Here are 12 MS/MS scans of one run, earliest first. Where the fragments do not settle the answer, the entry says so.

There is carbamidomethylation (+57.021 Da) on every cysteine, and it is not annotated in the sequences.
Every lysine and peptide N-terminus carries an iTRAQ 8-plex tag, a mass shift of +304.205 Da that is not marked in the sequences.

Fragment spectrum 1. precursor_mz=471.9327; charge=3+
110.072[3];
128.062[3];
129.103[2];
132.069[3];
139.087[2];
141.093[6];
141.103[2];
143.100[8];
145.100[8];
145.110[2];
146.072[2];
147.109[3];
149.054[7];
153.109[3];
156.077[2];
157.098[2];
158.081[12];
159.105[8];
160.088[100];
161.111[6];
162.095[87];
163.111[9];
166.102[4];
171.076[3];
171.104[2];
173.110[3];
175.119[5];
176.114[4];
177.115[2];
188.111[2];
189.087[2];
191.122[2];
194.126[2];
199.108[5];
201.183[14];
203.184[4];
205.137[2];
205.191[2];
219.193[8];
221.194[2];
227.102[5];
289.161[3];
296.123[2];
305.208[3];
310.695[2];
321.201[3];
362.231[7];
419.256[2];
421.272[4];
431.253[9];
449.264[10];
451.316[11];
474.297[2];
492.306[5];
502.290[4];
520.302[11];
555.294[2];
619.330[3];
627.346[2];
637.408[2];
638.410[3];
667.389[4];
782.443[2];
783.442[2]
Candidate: GSAPESEK isolated at M+1
Certainty: 35%
Other candidates: anything else 65%
Observed mass: 1412.776 Da (M+1 peak)
Fragment assignments:
y1	451.32
y3	667.39
b1	362.23
b2	449.26
b3	520.30
b2-H2O	431.25
b3-H2O	502.29
a2	421.27
a3	492.31
whole tag	305.21

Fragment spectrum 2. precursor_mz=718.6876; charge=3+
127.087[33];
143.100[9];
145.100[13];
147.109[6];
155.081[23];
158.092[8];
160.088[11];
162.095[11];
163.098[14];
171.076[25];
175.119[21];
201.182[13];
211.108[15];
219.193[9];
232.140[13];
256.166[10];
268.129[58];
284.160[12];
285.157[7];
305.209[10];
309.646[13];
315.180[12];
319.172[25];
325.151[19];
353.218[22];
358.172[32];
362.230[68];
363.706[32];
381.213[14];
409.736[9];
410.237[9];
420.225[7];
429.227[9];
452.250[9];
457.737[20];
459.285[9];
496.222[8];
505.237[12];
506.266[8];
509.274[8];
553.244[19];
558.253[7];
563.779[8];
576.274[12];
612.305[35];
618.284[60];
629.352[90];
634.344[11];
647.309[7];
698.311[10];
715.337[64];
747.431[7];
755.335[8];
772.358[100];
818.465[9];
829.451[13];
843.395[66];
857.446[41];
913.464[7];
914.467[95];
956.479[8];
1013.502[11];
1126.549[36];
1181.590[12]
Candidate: AGNSLAASTAEETAGSAQ[+0.9840]GR
Certainty: 75%
Other candidates: anything else 25%
Observed mass: 2153.041 Da
Fragment assignments:
y1	175.12
y2	232.14
y6	576.27
y7	647.31
b4	634.34
b5	747.43
b6	818.47
y1-NH3	158.09

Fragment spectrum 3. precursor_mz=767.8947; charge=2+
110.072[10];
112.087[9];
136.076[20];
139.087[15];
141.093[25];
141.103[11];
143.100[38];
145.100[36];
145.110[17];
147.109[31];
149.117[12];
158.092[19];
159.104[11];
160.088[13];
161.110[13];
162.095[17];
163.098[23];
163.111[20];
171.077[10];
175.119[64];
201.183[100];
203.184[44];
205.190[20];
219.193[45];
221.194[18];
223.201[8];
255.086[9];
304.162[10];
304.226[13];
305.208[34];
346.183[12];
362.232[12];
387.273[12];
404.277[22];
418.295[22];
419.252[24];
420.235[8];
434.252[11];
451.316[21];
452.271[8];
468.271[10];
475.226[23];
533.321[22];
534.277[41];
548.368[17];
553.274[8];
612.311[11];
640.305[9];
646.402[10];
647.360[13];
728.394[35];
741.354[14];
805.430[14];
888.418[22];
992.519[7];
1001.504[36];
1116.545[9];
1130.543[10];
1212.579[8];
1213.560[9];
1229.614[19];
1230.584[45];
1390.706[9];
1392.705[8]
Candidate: NN[+0.9840]LFTSSAGYR
Certainty: 99%
Other candidates: n/a
Calculated mass: 1533.7730 Da | Taxon: Homo sapiens | Observed mass: 1533.775 Da
Fragment assignments:
y1	175.12
y5	553.27
y6	640.31
y7	741.35
y8	888.42
y9	1001.50
y10	1116.55
b1	419.25
b2	534.28
b3	647.36
y1-NH3	158.09
immonium R-NH3	112.09
immonium Y	136.08

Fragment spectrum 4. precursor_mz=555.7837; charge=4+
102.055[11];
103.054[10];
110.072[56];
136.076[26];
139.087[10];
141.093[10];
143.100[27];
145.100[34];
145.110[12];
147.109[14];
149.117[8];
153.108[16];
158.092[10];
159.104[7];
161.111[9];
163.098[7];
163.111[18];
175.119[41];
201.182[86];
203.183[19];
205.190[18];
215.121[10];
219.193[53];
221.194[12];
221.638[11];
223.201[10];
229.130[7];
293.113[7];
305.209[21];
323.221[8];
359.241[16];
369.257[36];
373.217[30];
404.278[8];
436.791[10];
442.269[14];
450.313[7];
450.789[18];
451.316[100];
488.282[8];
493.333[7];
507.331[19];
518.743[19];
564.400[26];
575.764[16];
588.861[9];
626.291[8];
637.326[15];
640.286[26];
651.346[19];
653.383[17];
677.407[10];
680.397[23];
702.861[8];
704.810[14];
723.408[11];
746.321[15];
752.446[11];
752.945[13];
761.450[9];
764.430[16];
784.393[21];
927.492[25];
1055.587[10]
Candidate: CTAFHDNEETFLK
Certainty: 99%
Other candidates: n/a
Calculated mass: 2219.1142 Da | Taxon: Homo sapiens | Observed mass: 2219.106 Da | Peptide ends: one end was not made by the enzyme
Fragment assignments:
y1	451.32
y2	564.40
b3	637.33
b4	784.39
b6++	518.74
b7++	575.76
b8++	640.29
b9++	704.81
b10-H2O++	746.32
immonium E	102.06
immonium H	110.07
whole tag	305.21

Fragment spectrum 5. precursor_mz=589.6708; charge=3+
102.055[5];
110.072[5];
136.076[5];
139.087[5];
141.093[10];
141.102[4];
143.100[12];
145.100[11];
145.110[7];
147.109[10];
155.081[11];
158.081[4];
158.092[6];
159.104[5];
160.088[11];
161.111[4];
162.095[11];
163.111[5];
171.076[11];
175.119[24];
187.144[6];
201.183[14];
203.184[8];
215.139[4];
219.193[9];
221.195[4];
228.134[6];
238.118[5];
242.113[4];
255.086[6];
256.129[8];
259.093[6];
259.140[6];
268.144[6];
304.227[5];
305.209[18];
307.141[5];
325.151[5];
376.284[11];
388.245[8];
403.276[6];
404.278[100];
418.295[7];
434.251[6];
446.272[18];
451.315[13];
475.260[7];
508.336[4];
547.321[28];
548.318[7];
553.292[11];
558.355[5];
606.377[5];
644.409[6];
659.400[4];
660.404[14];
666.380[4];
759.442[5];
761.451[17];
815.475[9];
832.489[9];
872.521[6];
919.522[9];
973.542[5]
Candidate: VPGTSTSATLTGLTR isolated at M+1
Certainty: 99%
Other candidates: n/a
Calculated mass: 1764.9888 Da | Taxon: Homo sapiens | Observed mass: 1765.991 Da (M+1 peak)
Fragment assignments:
y1	175.12
y4	446.27
y5	547.32
y6	660.40
y7	761.45
y8	832.49
y9	919.52
b1	404.28
b3	558.36
b4	659.40
y1-NH3	158.09
y2-NH3	259.14
a1	376.28
internal PG	155.08
internal TL-CO	187.14
internal TL	215.14
internal PGT-H2O	238.12
internal PGT	256.13

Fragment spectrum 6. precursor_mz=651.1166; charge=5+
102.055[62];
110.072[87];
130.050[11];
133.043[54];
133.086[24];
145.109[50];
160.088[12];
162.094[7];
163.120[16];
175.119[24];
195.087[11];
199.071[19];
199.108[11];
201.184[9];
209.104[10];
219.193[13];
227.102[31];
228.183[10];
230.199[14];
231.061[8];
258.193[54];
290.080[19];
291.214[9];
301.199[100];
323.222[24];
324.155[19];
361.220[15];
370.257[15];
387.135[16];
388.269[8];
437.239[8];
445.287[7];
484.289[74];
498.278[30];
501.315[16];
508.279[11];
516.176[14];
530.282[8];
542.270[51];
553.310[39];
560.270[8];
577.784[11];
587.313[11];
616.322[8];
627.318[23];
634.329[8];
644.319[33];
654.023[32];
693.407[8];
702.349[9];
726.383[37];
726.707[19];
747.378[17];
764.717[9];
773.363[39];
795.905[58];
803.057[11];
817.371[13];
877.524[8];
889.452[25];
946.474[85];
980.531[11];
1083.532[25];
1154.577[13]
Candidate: no peptide assigned
Observed mass: 3250.547 Da

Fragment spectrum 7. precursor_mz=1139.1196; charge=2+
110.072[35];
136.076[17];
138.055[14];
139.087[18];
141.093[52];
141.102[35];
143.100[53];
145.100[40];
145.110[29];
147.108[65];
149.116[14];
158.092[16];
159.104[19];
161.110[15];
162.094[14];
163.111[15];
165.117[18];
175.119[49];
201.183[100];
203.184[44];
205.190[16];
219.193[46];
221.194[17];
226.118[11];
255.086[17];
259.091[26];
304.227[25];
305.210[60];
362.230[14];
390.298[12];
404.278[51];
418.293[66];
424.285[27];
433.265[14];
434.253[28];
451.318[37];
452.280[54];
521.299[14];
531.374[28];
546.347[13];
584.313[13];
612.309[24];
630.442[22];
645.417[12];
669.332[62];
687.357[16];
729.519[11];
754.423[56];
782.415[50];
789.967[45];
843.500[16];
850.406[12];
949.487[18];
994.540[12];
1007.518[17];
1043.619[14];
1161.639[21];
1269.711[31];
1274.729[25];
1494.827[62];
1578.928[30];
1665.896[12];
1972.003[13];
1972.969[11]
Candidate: FCGLPQPETVGQLGTVLR isolated at M+1
Certainty: 90%
Other candidates: n/a
Calculated mass: 2275.2301 Da | Taxon: Homo sapiens | Observed mass: 2276.225 Da (M+1 peak)
Fragment assignments:
y1	175.12
y8	843.50
y10	1043.62
y12	1269.71
y14	1494.83
b1	452.28
b2	612.31
b3	669.33
b4	782.42
b6	1007.52
y1-NH3	158.09
b16-NH3	1972.00
a1	424.29
a2	584.31
a4	754.42
whole tag	305.21

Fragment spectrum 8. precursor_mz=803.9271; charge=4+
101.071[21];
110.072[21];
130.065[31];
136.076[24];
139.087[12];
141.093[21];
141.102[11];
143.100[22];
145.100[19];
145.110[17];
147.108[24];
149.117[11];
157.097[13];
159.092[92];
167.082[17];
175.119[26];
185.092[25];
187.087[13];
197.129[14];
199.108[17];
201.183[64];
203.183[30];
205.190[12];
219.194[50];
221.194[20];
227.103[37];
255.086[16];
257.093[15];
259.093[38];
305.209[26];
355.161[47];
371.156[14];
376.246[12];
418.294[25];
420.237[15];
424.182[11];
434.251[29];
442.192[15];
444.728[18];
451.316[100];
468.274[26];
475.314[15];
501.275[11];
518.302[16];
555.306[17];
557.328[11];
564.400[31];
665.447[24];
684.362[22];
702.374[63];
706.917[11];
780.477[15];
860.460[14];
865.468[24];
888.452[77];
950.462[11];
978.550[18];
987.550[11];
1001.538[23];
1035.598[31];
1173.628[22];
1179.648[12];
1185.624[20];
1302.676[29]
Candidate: YSFWLTTIPEQSFQGSPSADTLK isolated at M+1
Certainty: 95%
Other candidates: n/a
Calculated mass: 3210.6699 Da | Taxon: Homo sapiens | Observed mass: 3211.679 Da (M+1 peak)
Fragment assignments:
y1	451.32
y2	564.40
y3	665.45
y4	780.48
y7	1035.60
y7++	518.30
y9	1179.65
b1	468.27
b2	555.31
b3	702.37
b4	888.45
b5	1001.54
b3-H2O	684.36
b7-H2O	1185.62
a4	860.46
internal PEQ	355.16
internal PSAD	371.16
internal PEQS	442.19
immonium Q	101.07
immonium Y	136.08
immonium W	159.09
whole tag	305.21

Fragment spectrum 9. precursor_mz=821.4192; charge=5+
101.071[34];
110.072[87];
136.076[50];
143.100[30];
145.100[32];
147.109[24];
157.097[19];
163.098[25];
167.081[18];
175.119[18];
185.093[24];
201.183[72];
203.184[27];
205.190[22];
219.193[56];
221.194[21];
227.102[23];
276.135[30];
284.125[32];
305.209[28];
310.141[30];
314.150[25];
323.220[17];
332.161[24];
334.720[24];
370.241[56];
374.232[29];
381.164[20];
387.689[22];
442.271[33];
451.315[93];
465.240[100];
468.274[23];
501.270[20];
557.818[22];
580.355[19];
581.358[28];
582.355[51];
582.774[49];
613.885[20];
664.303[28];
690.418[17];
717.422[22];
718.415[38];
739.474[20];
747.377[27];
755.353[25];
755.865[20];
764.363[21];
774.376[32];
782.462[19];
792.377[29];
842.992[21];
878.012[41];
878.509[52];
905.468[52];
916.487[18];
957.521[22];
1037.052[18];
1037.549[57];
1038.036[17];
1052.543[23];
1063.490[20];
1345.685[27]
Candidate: no reliable match
Observed mass: 4102.060 Da

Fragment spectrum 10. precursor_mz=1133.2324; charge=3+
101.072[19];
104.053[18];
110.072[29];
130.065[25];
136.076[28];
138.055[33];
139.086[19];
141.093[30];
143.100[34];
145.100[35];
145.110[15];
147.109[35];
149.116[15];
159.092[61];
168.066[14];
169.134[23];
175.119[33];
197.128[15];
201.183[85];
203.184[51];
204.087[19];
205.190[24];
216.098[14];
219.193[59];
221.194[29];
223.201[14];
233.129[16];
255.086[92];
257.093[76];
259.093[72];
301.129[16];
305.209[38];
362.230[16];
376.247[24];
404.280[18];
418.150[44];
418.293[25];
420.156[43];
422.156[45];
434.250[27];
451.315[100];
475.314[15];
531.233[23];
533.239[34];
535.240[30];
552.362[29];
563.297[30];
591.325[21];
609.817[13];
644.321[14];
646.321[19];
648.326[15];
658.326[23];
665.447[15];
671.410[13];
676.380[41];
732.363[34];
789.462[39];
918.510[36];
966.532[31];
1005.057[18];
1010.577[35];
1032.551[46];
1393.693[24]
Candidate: EEILENWNMFVGSQATNYGEDLTK isolated at M+1
Certainty: 85%
Other candidates: anything else 15%
Calculated mass: 3395.6805 Da | Taxon: Homo sapiens | Observed mass: 3396.675 Da (M+1 peak)
Fragment assignments:
y1	451.32
y2	552.36
y3	665.45
y6	966.53
b1	434.25
b2	563.30
b3	676.38
b4	789.46
b5	918.51
b6	1032.55
immonium Q	101.07
immonium M	104.05
immonium Y	136.08
immonium W	159.09
whole tag	305.21

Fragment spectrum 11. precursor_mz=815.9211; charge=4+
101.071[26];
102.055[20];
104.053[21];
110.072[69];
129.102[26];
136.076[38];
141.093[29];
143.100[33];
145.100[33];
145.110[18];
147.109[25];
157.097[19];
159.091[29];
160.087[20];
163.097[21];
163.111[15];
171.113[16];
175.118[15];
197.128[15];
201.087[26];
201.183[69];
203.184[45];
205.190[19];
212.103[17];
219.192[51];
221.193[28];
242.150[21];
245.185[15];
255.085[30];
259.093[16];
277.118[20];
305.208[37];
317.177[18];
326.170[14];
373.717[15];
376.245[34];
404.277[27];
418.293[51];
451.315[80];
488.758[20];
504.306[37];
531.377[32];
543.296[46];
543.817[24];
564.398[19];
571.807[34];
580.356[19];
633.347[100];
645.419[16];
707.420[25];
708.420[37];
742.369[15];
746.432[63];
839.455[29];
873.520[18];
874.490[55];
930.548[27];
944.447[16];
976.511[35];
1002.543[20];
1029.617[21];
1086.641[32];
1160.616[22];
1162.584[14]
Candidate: AQELQQTGVLGAFESSFWHMQEK isolated at M+1
Certainty: 99%
Other candidates: n/a
Calculated mass: 3258.6593 Da | Taxon: Homo sapiens | Observed mass: 3259.655 Da (M+1 peak)
Fragment assignments:
y1	451.32
y2	580.36
y3	708.42
y4	839.46
y5	976.51
y5++	488.76
y5+++	326.17
y6	1162.58
y9++	742.37
y13++	944.45
b1	376.25
b2	504.31
b3	633.35
b4	746.43
b5	874.49
b6	1002.54
b8	1160.62
internal LGA	242.15
immonium Q	101.07
immonium E	102.06
immonium M	104.05
immonium H	110.07
immonium W	159.09
whole tag	305.21

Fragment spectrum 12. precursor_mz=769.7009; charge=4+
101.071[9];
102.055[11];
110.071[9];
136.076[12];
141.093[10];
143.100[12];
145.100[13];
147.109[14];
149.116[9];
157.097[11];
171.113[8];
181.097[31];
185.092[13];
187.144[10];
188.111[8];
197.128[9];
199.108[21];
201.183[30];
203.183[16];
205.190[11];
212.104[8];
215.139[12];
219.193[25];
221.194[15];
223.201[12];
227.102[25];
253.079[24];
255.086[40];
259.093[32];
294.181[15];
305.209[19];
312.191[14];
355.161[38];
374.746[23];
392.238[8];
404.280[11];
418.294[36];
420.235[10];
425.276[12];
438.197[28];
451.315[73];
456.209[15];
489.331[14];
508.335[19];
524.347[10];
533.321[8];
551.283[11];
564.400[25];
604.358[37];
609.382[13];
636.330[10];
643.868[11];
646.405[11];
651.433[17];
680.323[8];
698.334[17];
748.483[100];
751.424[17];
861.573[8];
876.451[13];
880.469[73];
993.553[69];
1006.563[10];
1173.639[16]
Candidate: IADFELPTIIVPEQTIEIPSIK isolated at M+1
Certainty: 98%
Other candidates: n/a
Calculated mass: 3073.7776 Da | Taxon: Homo sapiens | Observed mass: 3074.774 Da (M+1 peak)
Fragment assignments:
y1	451.32
y2	564.40
y3	651.43
y4	748.48
y4++	374.75
y5	861.57
b1	418.29
b2	489.33
b3	604.36
b4	751.42
b5	880.47
b6	993.55
b8-H2O	1173.64
internal LPT-H2O	294.18
internal LPT	312.19
internal PEQ	355.16
internal LPTI	425.28
internal PEQT	456.21
internal PEQTIE	698.33
immonium Q	101.07
immonium E	102.06
whole tag	305.21

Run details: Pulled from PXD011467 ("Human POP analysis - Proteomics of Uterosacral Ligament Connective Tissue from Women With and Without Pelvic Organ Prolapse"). The sample material stems from Homo sapiens. Sample details: material: uterosacral ligament connective tissue. Protease used: trypsin. Data were collected on Q Exactive.